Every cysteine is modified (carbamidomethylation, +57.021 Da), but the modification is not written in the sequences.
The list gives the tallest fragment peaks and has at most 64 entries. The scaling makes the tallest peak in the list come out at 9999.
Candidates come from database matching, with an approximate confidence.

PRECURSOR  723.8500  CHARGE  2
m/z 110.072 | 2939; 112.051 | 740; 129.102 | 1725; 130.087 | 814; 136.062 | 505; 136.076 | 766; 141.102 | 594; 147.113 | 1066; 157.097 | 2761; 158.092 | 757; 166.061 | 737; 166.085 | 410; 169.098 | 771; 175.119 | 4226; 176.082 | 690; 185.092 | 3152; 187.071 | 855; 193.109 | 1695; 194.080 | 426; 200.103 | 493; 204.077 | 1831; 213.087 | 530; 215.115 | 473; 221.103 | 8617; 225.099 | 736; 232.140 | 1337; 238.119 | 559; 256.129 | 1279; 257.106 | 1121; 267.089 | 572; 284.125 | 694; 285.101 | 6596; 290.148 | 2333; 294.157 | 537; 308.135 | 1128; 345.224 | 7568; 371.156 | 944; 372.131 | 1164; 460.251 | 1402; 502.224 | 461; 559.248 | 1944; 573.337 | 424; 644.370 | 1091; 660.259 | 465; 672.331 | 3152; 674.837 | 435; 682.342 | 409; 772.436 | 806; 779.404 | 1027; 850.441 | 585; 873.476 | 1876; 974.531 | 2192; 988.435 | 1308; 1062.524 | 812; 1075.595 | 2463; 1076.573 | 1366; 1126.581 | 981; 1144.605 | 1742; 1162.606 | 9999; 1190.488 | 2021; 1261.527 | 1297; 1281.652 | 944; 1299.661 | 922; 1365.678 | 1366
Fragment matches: 110.072 H immonium, 158.092 y1-17, 175.119 y1, 200.103 QA internal, 215.115 y2-17, 221.103 b2-64, 225.099 HS internal, 232.140 y2, 257.106 a2, 267.089 b2-18, 285.101 b2, 308.135 b3-64, 345.224 y3, 372.131 b3, 460.251 y4, 573.337 y5, 644.370 y6, 772.436 y7, 873.476 y8, 974.531 y9, 1144.605 y11-18, 1162.606 y11, 1281.652 y12-18, 1299.661 y12
Match: M[Oxidation]HSTTTQAIDIGR, highly likely, 90%
Elemental formula: C58H99N19O22S; Calculated monoisotopic mass: 1445.6933 Da; Mass error: -5.4 ppm; Matched intensity: 56%; Bond coverage: 12 of 12; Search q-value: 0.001

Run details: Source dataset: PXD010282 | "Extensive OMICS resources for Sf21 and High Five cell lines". The study's record names Spodoptera frugiperda and Trichoplusia ni. Recorded for this sample: strain: Sf21; material: cells; extract: tryptic peptides, high pH reversed-phase prefractionated; method: MaxQuant Andromeda peak list, HCD FTMS. The proteins underwent trypsin digestion. Peaks come from MaxQuant's processed lists, in which most multiply charged fragments are given as 1+.